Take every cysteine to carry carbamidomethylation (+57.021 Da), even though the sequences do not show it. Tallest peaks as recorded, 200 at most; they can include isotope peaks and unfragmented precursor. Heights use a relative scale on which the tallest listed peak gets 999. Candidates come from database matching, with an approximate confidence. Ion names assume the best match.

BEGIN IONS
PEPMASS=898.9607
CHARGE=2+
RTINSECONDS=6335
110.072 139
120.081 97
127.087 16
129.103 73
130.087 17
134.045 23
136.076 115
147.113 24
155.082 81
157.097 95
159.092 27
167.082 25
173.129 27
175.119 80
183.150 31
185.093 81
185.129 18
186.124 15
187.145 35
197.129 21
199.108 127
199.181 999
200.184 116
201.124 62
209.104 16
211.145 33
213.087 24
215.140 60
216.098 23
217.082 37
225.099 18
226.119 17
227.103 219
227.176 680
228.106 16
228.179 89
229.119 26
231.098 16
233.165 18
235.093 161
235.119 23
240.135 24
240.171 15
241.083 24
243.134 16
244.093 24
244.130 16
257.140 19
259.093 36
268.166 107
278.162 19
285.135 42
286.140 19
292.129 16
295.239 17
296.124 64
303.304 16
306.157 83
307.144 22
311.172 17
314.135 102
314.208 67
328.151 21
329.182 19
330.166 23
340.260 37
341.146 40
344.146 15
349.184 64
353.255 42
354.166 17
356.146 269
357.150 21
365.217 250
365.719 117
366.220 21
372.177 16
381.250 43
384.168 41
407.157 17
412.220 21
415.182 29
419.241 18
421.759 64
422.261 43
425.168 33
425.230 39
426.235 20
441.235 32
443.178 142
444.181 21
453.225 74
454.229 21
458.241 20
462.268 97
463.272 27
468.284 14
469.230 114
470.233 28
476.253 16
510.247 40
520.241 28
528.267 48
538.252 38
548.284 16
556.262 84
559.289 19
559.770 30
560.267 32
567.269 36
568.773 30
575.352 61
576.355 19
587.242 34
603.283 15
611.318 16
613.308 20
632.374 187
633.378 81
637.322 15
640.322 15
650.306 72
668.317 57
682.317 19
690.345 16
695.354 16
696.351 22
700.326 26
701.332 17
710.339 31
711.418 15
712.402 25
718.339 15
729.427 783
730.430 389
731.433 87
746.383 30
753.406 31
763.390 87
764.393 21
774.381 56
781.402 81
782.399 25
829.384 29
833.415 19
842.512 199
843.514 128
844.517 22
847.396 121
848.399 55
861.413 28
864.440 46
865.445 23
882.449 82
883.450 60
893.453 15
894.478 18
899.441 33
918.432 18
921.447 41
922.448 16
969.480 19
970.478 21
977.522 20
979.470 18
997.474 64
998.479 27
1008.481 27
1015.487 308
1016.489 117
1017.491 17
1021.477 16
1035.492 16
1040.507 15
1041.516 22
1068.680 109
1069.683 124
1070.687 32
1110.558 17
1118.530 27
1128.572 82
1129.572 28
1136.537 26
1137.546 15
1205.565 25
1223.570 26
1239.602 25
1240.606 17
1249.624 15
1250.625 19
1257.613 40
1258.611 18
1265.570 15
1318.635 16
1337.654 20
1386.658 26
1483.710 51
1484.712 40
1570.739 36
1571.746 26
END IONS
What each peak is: y1 at 134.045, y2 at 235.093, y7 at 710.339, y8 at 847.396, y9 at 918.432, y10 at 1015.487, y11 at 1128.572, y12 at 1257.613, y13 at 1386.658, y14 at 1483.710, y15 at 1570.739, b2 at 227.176, b3 at 314.208, y2-H2O at 217.082, y3-H2O at 330.166, y8-H2O at 829.384, y10-H2O at 997.474, y11-H2O at 1110.558, y12-H2O at 1239.602, y16-H2O 2+ at 833.415, a2 at 199.181, internal GGT at 216.098, internal SPE-H2O at 296.124, internal PAH at 306.157, internal SPE at 314.135, internal GGTL at 329.182, internal EEL-H2O at 354.166, internal PEE at 356.146, internal EEL at 372.177, internal LPAH at 419.241, internal SPEE at 443.178, internal PAHF at 453.225, internal PEEL at 469.230, internal PAHFG at 510.247, internal PAHFGG at 567.269, internal PEELPA at 637.322, imm(H) at 110.072, imm(F) at 120.081, a2 iso1 at 200.184, b2 iso1 at 228.179, internal PEE iso1 at 357.150, internal SPEE iso1 at 444.181, internal PAHF iso1 at 454.229, internal PEEL iso1 at 470.233, y8 iso1 at 848.399, y10-H2O iso1 at 998.479, y10 iso1 at 1016.489, y10 iso2 at 1017.491, y11 iso1 at 1129.572, y12-H2O iso1 at 1240.606, y12 iso1 at 1258.611, y14 iso1 at 1484.712, y15 iso1 at 1571.746
Assignment: LISPEELPAHFGGTLTD (99%)
Elemental formula: C81H125N19O27
Theoretical neutral mass: 1795.8992 Da
Error: +4.2 ppm
Bond coverage: 11 of 16
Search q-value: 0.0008
Organism: Mus musculus
Cleavage: one end was not made by the enzyme

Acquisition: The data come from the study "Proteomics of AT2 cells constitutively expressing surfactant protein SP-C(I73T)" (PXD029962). The biological source of the sample is Mus musculus. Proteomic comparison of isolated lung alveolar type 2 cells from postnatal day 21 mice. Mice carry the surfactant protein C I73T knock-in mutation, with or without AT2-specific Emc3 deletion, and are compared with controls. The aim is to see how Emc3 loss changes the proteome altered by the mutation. Conditions of this sample: strain: C57BL/6J; material: isolated lung alveolar type 2 cells; genotype: Sftpc I73T knock-in (I73T/CreERT). The enzyme used for digestion was trypsin. Run on Q Exactive HF, fragmented with HCD.